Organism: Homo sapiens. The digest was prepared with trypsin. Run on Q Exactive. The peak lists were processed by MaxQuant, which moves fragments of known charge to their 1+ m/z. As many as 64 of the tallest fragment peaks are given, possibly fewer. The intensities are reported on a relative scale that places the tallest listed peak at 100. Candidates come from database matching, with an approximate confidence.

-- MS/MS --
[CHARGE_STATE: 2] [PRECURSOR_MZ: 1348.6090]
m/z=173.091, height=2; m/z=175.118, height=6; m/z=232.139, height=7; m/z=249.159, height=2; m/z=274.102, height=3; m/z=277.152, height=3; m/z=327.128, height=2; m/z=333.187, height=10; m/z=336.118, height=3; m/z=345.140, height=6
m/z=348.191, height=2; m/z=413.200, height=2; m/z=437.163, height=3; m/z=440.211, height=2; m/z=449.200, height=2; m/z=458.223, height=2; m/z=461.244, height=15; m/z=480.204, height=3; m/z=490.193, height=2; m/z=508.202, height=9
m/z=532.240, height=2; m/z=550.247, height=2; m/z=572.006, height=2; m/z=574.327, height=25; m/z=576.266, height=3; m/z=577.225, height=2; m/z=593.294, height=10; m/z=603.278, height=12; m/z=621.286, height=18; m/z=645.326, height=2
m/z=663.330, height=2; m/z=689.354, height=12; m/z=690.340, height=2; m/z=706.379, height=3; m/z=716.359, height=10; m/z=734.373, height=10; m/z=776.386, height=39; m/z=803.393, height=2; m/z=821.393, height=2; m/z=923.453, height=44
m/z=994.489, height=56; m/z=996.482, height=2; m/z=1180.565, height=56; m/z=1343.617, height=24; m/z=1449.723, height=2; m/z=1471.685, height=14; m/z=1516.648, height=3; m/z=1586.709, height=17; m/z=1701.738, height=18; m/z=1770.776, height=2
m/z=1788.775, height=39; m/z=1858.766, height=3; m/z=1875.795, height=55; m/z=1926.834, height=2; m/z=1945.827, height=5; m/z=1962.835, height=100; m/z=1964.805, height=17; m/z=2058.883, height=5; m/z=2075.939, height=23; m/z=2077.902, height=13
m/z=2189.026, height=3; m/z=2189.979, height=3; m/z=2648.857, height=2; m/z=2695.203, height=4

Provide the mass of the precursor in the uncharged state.
Computed: 2695.203 Da. Method: (m/z − 1.00728) × 2.

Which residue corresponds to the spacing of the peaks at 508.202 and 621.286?
The observed gap, 113.084, agrees with the residue mass of leucine or isoleucine (L/I), 113.084.

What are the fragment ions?
- 175.12: y1
- 232.14: y2
- 333.19: y3
- 461.24: y4
- 574.33: y5
- 689.35: y6
- 776.39: y7
- 923.45: y8
- 994.49: y9
- 1180.57: y10
- 1343.62: y11
- 1471.69: y12
- 1586.71: y13
- 1701.74: y14
- 1788.78: y15
- 1875.80: y16
- 1962.84: y17
- 2075.94: y18
- 2189.03: y19
- 173.09: b2
- 345.14: b4
- 508.20: b5
- 621.29: b6
- 734.37: b7
- 821.39: b8
- 1516.65: b14
- 1770.78: y15-H2O
- 1858.77: y16-NH3
- 1945.83: y17-NH3
- 2058.88: y18-NH3
- 327.13: b4-H2O
- 490.19: b5-H2O
- 603.28: b6-H2O
- 716.36: b7-H2O
- 803.39: b8-H2O
- 480.20: a5
- 249.16: int YL-CO
- 274.10: int TGD
- 277.15: int YL
- 336.12: int GDY
- 437.16: int TGDY
- 449.20: int GDYL
- 458.22: int DIQT

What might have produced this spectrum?
ATGDYLLSSSDDQYWAFSDIQTGR [near certain, 99%]

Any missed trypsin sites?
Zero.